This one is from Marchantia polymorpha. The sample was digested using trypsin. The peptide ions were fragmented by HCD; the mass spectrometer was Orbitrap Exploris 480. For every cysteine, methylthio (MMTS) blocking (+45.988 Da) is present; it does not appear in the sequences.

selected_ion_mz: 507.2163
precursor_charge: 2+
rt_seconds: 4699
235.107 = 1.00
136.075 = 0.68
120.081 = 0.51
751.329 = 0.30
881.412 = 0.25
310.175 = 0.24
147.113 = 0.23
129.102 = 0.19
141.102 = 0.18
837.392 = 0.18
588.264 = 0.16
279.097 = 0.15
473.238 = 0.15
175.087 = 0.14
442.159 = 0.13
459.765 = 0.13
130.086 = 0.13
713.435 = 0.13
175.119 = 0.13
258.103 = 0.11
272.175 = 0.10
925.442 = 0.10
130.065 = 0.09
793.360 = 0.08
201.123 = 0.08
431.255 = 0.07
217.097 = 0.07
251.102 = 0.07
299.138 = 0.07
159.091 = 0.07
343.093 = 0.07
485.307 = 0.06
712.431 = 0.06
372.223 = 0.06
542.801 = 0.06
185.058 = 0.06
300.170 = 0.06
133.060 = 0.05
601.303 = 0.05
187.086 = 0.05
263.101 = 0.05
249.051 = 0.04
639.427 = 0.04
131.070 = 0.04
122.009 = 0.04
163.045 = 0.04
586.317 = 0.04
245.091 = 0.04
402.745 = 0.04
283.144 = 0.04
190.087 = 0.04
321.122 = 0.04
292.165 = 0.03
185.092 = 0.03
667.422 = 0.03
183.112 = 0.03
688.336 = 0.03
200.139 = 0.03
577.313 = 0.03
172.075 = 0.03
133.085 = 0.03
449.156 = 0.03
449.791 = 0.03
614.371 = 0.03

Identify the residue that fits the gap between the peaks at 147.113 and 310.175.
Spacing 163.062 -> tyrosine (Y), residue mass 163.063.

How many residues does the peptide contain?
Number of residues: 7.

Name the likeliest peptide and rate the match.
DFYDYYK 0.98

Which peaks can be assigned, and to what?
120.081 = F immonium, 129.102 = y1-H2O+, 130.086 = y1-NH3+, 136.075 = Y immonium, 147.113 = y1+, 235.107 = a2+, 245.091 = b2-H2O+, 251.102 = internal-YD-CO, 263.101 = b2+, 279.097 = internal-YD, 292.165 = y2-H2O+, 310.175 = y2+, 442.159 = internal-YDY, 473.238 = y3+, 588.264 = y4+, 751.329 = y5+

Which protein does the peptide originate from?
glutamate synthase (ferredoxin) (AXG93_3217s1470, A0A176VWF3), residues 445 to 451.